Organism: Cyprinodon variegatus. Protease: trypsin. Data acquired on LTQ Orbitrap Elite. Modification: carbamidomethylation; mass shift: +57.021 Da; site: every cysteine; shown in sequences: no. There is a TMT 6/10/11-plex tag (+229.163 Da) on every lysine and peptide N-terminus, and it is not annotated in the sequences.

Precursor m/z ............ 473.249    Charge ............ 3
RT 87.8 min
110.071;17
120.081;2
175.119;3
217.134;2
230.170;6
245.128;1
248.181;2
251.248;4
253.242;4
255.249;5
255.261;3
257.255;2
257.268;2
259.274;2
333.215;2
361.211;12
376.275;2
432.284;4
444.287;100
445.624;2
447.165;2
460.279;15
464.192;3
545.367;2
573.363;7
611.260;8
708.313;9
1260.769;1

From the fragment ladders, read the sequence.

The precursor has m/z 473.249 and charge 3+, which gives a neutral mass of 1416.725 Da.

y series, read from the C-terminus, starting from water plus a proton (19.018):
y1 175.119: +156.101 = R
y3 464.192: +289.073 = a gap (could be C(+57.02) + E, in either order)
y4 611.260: +147.068 = F
y5 708.313: +97.053 = P
What remains between the final y ion and the whole peptide (MH+)? 709.42 = an unread stretch

Here is the b series, read from the N-terminus and starting from a proton (1.007):
b1 361.211: +360.204 = M with the terminal +229.16
b2 460.279: +99.068 = V
b3 573.363: +113.084 = L/I

Across the two ladders, b 573.363 to the complement of y 708.313: 137.06 = H

Result: MVLHPF[289.073 Da]R, incomplete where a mass is shown. L is written for L/I.

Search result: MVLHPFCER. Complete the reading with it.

289.073 = C(+57.02)E (calculated 289.073)
Its calculated mass is 1416.721 Da, and the precursor gives 1416.725.

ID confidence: 0.99
Peak assignments: 175.119 y1, 464.192 y3, 611.260 y4, 708.313 y5, 361.211 b1, 460.279 b2, 573.363 b3, 447.165 y3-NH3, 333.215 a1, 432.284 a2, 545.367 a3, 110.071 immonium H, 120.081 immonium F, 230.170 tag ion